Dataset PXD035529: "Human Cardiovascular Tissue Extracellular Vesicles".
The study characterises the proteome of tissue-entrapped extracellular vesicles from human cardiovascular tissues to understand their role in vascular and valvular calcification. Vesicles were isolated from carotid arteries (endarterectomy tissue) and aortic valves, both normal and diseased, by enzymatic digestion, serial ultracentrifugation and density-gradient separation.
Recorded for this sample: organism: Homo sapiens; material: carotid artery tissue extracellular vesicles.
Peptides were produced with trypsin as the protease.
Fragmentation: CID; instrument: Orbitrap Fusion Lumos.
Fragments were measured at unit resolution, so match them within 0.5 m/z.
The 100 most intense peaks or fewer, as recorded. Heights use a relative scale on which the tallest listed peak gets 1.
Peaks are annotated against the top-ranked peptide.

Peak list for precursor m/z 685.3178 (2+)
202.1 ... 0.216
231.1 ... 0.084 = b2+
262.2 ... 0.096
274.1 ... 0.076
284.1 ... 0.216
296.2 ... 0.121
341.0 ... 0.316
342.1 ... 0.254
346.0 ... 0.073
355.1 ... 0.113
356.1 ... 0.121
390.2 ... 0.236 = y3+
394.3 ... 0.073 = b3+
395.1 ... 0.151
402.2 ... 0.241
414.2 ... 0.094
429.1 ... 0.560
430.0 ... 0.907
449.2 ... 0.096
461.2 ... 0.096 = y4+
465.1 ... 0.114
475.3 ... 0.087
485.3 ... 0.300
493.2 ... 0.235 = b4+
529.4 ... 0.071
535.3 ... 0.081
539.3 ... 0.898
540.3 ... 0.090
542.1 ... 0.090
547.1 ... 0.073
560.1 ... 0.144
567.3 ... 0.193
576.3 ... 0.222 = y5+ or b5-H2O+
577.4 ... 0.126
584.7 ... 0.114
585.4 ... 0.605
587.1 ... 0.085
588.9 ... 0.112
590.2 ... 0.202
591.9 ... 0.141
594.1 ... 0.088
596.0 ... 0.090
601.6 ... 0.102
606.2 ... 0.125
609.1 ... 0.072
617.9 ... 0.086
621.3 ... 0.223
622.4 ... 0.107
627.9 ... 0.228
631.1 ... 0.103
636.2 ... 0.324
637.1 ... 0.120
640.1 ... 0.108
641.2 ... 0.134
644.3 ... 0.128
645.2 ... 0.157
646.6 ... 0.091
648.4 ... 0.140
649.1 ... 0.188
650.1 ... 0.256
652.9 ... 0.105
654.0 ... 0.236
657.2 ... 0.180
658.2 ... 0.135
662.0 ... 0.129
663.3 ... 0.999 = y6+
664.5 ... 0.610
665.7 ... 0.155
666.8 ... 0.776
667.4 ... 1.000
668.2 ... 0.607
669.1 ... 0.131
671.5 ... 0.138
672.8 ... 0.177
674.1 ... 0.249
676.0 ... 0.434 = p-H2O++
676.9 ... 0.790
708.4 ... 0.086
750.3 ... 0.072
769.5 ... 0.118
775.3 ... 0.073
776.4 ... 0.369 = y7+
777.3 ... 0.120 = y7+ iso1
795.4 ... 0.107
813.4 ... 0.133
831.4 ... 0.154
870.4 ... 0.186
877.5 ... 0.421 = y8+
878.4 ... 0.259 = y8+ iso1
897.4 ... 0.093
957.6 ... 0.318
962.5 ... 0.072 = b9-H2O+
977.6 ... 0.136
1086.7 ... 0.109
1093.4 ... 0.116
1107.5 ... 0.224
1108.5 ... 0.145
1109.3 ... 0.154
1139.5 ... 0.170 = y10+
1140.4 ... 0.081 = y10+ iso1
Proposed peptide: TEM[Dioxidation]VTISDASQR - 85%
Chemical formula: C53H92N16O24S
Precursor mass error: +1.4 ppm
Share of listed intensity explained: 18%
Cleavages seen: 7 of 11
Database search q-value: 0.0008
Measured neutral mass: 1368.621 Da